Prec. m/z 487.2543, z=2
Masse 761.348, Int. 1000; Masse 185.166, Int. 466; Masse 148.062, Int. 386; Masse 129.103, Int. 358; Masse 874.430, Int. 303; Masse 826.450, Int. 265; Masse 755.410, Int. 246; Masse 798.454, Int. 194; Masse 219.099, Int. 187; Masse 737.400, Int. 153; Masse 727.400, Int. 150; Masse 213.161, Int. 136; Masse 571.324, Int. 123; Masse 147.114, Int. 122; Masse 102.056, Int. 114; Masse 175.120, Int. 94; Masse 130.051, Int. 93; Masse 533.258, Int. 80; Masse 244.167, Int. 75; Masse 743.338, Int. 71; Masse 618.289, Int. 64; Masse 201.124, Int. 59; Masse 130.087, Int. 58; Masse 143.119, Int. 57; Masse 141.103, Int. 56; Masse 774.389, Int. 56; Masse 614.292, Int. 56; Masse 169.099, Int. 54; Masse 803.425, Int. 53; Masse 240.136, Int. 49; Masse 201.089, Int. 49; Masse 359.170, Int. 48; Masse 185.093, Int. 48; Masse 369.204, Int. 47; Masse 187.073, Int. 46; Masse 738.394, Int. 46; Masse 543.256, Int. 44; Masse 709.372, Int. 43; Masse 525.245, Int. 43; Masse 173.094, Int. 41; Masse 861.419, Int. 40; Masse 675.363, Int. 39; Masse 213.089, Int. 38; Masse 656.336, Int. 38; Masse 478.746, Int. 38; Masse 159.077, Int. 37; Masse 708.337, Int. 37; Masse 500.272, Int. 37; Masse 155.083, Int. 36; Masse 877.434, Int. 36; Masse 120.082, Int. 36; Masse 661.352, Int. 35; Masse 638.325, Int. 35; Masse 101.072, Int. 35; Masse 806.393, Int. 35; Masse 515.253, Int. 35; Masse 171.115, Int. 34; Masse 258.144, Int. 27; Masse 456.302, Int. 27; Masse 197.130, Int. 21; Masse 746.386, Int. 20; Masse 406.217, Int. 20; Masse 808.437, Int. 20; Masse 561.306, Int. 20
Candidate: VLSRDPSAE (99%)
PTMs: none
Mass error: +6.6 ppm
Matched intensity: 65%
Backbone bonds with an ion: 5 of 8
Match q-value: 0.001
Measured neutral mass: 972.494 Da
Termini: one end was not made by the enzyme
Residues whose order the peaks leave open: S3-D5, P6-S7
Annotated peaks: 761.348 y7, 185.166 a2, 148.062 y1, 874.430 y8, 826.450 b8, 755.410 b7, 798.454 a8, 219.099 y2, 737.400 b7-H2O, 213.161 b2, 571.324 b5, 102.056 immonium E, 130.051 y1-H2O, 743.338 y7-H2O, 201.124 internal LS, 201.089 y2-H2O, 359.170 internal SRD, 185.093 internal PS, 369.204 b7-H2O++, 738.394 b7-H2O 13C, 213.089 internal DP, 478.746 p-NH3++, 159.077 internal SA, 808.437 b8-H2O

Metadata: Sample conditions: run type: standard; material: synthetic tryptic peptide pool. Acquisition: HCD on Orbitrap Fusion ETD. The peptides are synthetic standards.